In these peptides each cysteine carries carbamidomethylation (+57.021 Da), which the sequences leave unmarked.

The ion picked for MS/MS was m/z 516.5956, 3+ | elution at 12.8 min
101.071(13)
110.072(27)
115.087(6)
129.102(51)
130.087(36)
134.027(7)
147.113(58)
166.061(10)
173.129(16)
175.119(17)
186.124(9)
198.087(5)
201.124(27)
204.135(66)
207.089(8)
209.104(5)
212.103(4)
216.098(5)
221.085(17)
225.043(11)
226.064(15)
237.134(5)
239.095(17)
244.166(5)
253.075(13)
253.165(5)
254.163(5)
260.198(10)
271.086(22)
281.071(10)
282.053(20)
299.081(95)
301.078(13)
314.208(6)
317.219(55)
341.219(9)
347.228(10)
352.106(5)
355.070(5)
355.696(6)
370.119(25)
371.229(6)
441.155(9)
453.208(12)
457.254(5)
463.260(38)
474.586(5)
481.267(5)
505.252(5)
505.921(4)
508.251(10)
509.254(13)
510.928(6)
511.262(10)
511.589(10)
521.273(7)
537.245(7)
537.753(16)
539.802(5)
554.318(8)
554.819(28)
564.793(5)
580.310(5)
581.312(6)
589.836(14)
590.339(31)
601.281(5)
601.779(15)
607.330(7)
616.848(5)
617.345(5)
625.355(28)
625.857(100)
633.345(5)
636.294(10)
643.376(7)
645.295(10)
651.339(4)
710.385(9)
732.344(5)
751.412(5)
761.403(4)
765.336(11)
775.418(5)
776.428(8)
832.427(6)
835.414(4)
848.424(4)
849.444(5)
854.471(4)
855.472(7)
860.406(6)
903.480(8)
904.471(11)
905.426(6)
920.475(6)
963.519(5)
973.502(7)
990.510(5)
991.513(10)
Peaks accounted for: no ion series assigned
Putative peptide: unknown

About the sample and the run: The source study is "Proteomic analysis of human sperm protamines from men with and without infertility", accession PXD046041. Organism of origin: Homo sapiens. Sample details: material: sperm; extract: acid-extracted protamines, gel bands of protamine 1 and 2. Proteins were proteolysed with trypsin. Instrument used: Orbitrap Fusion Lumos.